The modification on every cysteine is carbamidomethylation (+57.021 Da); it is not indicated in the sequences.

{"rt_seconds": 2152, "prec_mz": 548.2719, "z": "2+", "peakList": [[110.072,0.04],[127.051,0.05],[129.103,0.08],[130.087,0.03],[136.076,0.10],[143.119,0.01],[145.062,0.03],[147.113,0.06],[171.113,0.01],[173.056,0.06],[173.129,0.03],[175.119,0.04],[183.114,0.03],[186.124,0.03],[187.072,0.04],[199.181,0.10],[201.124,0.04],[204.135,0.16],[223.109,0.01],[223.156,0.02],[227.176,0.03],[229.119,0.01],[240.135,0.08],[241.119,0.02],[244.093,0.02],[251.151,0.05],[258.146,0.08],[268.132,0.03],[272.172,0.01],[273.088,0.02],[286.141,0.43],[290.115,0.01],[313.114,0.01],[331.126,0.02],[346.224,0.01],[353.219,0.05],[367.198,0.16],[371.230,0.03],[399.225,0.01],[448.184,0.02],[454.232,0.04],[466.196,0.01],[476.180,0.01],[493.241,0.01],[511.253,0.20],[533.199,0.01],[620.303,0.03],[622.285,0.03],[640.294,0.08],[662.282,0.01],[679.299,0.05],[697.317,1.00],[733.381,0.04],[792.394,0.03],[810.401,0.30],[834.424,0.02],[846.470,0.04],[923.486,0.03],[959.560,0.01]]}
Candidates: {"GDLLGEGSYGK": 0.99}
Formula: C47H74N12O18
Calculated mass: 1094.5244 Da
Precursor error: +4.4 ppm
Protein match: Serine/threonine-protein kinase STK11 (STK11, Q15831)
Protein's organism: Homo sapiens
Measured neutral mass: 1094.529 Da
Order not shown by the fragments: G1-D2
Fragment ions: 129.103: y1-H2O; 130.087: y1-NH3; 136.076: imm(Y); 143.119: internal-LG-CO; 145.062: a2; 147.113: y1; 171.113: internal-LG; 173.056: b2; 186.124: y2-H2O; 187.072: internal-GE; 199.181: internal-LL-CO; 201.124: internal-DL-CO; 204.135: y2; 227.176: internal-LL; 229.119: internal-DL; 244.093: internal-GEG; 258.146: a3; 268.132: b3-H2O; 286.141: b3; 331.126: internal-GEGS; 367.198: y3; 371.230: a4; 399.225: b4; 454.232: y4; 493.241: y5-H2O; 511.253: y5; 622.285: y6-H2O; 640.294: y6; 697.317: y7; 792.394: y8-H2O; 810.401: y8; 923.486: y9

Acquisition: The analysed material came from Homo sapiens. Precursor fragmentation: HCD.